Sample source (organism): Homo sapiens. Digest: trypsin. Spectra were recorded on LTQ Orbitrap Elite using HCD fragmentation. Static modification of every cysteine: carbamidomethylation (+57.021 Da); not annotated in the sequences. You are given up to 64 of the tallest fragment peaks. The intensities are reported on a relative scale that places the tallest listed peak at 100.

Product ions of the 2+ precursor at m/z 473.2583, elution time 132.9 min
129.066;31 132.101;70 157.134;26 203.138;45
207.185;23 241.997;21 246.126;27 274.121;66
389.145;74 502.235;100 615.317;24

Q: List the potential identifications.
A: ICLDLQAL (high, 99%)

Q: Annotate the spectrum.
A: [(502.24, "b4"), (389.15, "internal CLD"), (132.10, "y1"), (274.12, "b2"), (203.14, "y2"), (246.13, "a2"), (615.32, "b5")]

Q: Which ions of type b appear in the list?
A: b2, b4 and b5.

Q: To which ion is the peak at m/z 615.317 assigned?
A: Peak m/z 615.317 -> b5: the first 5 residues (ICLDL), charge 1+.

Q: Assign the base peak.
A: What appears at m/z 502.235 is b4, namely the first 4 residues (ICLD), charge 1+.